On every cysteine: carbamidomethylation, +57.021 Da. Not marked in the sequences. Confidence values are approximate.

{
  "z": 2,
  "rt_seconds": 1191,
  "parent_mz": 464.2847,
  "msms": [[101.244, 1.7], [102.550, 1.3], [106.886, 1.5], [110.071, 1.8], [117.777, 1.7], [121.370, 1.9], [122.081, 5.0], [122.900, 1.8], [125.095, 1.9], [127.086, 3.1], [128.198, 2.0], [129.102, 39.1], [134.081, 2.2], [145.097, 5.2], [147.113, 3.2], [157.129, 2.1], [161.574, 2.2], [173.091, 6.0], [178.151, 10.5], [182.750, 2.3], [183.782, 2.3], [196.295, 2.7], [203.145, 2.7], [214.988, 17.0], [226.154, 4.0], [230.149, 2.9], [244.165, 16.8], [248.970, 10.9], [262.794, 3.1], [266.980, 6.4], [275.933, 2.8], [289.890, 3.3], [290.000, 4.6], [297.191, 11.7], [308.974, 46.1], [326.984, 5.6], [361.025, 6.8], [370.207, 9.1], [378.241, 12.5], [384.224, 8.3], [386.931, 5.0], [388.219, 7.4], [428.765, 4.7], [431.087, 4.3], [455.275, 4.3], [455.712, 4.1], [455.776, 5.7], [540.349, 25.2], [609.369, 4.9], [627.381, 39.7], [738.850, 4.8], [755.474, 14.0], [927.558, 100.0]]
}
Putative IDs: {"ATKSPAKPK": "firm"}
Theoretical neutral mass: 926.5549 Da | Share of listed intensity explained: 63% | Bonds covered: 6 of 8 | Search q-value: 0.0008 | Protein match: Histone H1.5 (H1-5, P16401) | Protein's organism: Homo sapiens | Measured neutral mass: 926.555 Da | Residues the ladder does not order: P5-K7
Annotation:
129.102 → y1-H2O
145.097 → a2
147.113 → y1
173.091 → b2
226.154 → y2-H2O
244.165 → y2
297.191 → internal PAK
370.207 → b4-H2O
378.241 → y7^2
384.224 → internal KSPA
388.219 → b4
428.765 → y8^2
455.275 → precursor-H2O^2
540.349 → y5
609.369 → y6-H2O
627.381 → y6
755.474 → y7
927.558 → precursor

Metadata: The biological source of the sample is Homo sapiens. Detergent lysis, W6/32 anti-HLA class I immunoprecipitation, acid elution, reversed-phase prefractionation pooled into two fractions (odd/even), nano-UPLC-MS/MS on Orbitrap Fusion Lumos, unspecific cleavage, label-free. Sample details: strain: Jurkat; material: cells; health: T-cell acute lymphoblastic leukemia; treatment: lysis with sodium deoxycholate; dose: 0.25% (w/v); extract: HLA class I immunoprecipitation (W6/32); fraction: pooled odd fractions. A protease was not used on the sample before the peptides were measured. MS used: Orbitrap Fusion Lumos.